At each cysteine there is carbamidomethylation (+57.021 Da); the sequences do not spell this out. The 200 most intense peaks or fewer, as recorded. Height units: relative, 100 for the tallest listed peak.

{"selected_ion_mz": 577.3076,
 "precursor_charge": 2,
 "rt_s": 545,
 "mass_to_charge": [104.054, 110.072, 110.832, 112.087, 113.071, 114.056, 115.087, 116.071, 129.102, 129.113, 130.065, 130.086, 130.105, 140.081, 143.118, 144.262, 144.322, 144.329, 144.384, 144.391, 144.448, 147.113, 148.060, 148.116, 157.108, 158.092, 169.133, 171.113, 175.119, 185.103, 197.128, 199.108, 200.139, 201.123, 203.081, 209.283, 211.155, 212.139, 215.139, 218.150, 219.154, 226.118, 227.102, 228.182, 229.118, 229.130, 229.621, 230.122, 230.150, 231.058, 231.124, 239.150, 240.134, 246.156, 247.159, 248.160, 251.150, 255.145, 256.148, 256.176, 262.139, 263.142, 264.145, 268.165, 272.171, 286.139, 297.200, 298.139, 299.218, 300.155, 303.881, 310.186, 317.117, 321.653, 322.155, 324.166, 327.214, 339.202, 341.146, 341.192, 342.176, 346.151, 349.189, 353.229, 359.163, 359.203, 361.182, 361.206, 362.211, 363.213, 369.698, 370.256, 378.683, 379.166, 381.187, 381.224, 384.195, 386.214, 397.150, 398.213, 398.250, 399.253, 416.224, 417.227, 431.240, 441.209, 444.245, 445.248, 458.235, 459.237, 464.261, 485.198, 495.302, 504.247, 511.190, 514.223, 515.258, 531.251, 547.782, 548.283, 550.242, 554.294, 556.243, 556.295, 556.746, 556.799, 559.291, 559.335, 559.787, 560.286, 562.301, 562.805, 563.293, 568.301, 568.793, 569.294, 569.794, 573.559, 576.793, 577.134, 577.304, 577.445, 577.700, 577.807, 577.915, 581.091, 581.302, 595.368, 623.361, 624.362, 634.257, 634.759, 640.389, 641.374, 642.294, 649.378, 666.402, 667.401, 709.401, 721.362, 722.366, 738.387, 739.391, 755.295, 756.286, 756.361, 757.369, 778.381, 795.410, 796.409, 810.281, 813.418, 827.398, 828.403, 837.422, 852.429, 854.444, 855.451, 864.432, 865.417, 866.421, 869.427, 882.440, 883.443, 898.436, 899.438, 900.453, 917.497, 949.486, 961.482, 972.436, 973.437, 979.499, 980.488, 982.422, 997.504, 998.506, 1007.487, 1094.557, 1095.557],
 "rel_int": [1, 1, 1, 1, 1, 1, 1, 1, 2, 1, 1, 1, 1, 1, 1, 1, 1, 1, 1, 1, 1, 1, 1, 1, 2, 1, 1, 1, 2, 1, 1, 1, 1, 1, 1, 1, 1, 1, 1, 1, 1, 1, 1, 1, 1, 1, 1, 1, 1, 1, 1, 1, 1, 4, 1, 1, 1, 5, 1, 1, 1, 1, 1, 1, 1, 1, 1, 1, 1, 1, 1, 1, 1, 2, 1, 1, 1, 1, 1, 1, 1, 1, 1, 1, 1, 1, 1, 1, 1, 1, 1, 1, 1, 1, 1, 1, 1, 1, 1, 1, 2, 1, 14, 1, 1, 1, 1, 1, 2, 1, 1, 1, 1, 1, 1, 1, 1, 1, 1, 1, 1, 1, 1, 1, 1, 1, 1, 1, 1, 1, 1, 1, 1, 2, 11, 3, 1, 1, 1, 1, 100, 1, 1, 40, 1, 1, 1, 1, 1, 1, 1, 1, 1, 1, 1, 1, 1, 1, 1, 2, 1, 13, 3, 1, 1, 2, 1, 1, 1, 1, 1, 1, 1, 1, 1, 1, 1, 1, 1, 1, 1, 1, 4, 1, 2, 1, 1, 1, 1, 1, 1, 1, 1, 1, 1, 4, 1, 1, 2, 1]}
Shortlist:
1) RVAAPQDGSPR: almost certain
Modified residues: none
Molecular formula: C47H80N18O16
Calculated mass: 1152.6000 Da
Matched intensity: 82%
Bonds covered: 10 of 10
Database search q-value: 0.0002
Precursor neutral mass: 1152.601 Da
Peak annotations: y1 = 175.12 | y2 = 272.17 | y3 = 359.20 | y4 = 416.22 | y5 = 531.25 | y7 = 756.36 | y7++ = 378.68 | y8 = 827.40 | y9 = 898.44 | y10 = 997.50 | b2 = 256.18 | b3 = 327.21 | b4 = 398.25 | b5 = 495.30 | b6 = 623.36 | b7 = 738.39 | b7++ = 369.70 | b8 = 795.41 | b9 = 882.44 | b10 = 979.50 | y1-H2O = 157.11 | y1-NH3 = 158.09 | y2-NH3 = 255.15 | y3-H2O = 341.19 | y3-NH3 = 342.18 | y4-H2O = 398.21 | y5-NH3 = 514.22 | y9-NH3++ = 441.21 | b2-NH3 = 239.15 | b3-NH3 = 310.19 | b4-NH3 = 381.22 | b7-NH3 = 721.36 | b7-NH3++ = 361.18 | b8-NH3 = 778.38 | b9-H2O = 864.43 | b9-NH3 = 865.42 | b10-H2O = 961.48 | a1 = 129.11 | a2 = 228.18 | a3 = 299.22 | a4 = 370.26 | a6 = 595.37 | a9 = 854.44 | p-H2O++ = 568.30 | p-NH3++ = 568.79 | p++ = 577.30 | int VA-CO = 143.12 | int VA = 171.11 | int PQ = 226.12 | int AAP = 240.13 | int VAAP = 339.20 | int PQD = 341.15 | int PQDGS = 485.20 | Imm-R-NH3 = 112.09 | y2-NH3 M+1 = 256.15 | b4 M+1 = 399.25 | y4 M+1 = 417.23 | p-NH3++ M+1 = 569.29 | p-NH3++ M+2 = 569.79 | p++ M+1 = 577.81 | b6 M+1 = 624.36 | b7-NH3 M+1 = 722.37 | b7 M+1 = 739.39 | y7 M+1 = 757.37 | b8 M+1 = 796.41 | y8 M+1 = 828.40 | a9 M+1 = 855.45 | b9-NH3 M+1 = 866.42 | b9 M+1 = 883.44 | y9 M+1 = 899.44 | y10 M+1 = 998.51

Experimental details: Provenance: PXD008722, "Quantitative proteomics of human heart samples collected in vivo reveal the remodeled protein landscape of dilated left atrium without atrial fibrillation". The origin of the sample is Homo sapiens. The sample: material: right atrium biopsy; clinical group: mitral valve regurgitation; fraction: 11. Digestion: trypsin. Note that the data were acquired on Q Exactive with HCD fragmentation.